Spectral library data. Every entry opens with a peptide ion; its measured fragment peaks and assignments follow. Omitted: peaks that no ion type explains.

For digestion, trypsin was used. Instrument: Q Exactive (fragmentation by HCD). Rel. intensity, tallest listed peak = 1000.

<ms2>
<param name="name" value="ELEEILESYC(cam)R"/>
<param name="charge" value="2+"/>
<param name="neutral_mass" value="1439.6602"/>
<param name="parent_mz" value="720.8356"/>
<mz_values>1198.54 1069.50 940.45 827.37 714.29 614.30 596.29 585.24 501.22 498.21 483.21 372.18 354.17 335.15 259.09 243.13 241.08 225.12 217.08 215.14 189.09 175.12 136.08 102.06</mz_values>
<intensity_values>270 257 384 1000 636 115 83 430 191 114 251 236 290 70 421 277 151 191 229 447 170 314 227 241</intensity_values>
<annotation>"y9" "y8" "y7" "y6" "y5" "b5" "b5-H2O" "y4" "b4" "y3" "b4-H2O" "b3" "b3-H2O" "y2" "int(EE)" "b2" "int(EE-H2O)" "b2-H2O" "int(ES)" "a2" "int(ES-CO)" "y1" "imm(Y)" "a1"</annotation>
</ms2>
Confidence in the match: 0.99

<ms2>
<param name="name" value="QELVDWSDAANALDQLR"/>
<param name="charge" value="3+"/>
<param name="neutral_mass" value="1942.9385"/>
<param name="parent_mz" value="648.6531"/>
<mz_values>973.42 900.49 883.47 829.45 771.37 715.41 644.37 585.29 567.28 531.29 416.26 354.17 288.20 258.11 175.12 159.09</mz_values>
<intensity_values>199 278 151 827 147 575 1000 211 136 751 255 144 197 162 521 333</intensity_values>
<annotation>"b8" "y8" "y8-NH3" "y7" "b6" "y6" "y5" "b5" "b5-H2O" "y4" "y3" "b3-NH3" "y2" "b2" "y1" "imm(W)"</annotation>
</ms2>
Confidence in the match: 0.99